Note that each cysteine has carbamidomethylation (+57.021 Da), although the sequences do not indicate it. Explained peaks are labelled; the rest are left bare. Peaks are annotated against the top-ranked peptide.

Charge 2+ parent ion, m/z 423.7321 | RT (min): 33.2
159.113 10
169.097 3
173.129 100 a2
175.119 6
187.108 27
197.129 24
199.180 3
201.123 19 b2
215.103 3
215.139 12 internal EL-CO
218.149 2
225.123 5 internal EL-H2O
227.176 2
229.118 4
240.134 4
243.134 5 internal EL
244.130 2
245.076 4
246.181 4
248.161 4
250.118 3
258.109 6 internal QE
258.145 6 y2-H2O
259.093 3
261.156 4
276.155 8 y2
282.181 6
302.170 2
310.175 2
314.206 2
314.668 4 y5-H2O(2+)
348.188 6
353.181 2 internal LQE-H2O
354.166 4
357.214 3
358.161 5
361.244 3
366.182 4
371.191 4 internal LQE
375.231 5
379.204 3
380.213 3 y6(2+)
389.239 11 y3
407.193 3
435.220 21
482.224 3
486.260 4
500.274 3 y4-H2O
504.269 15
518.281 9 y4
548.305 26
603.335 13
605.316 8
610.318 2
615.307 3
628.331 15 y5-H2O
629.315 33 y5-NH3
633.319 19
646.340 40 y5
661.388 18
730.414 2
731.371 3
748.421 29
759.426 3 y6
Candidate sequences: {"SLQELEK": "99%"}
Modifications: none; Formula: C36H63N9O14; Theoretical neutral mass: 845.4494 Da; Explained intensity: 47%; Protein match: Large ribosomal subunit protein uL29 (rpmC, P56613); Organism: Aquifex aeolicus; Precursor neutral mass: 845.450 Da; Order not shown by the fragments: E6-K7

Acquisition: Sampled organism(s): Aquifex aeolicus. Experimental condition: strain: VF5; material: cells; medium: SME mineral medium with thiosulfate under H2/CO2; time: late exponential phase; extract: total protein extract (5% SDS), S-Trap digestion. enzyme=trypsin. Recorded with HCD fragmentation (instrument: Q Exactive).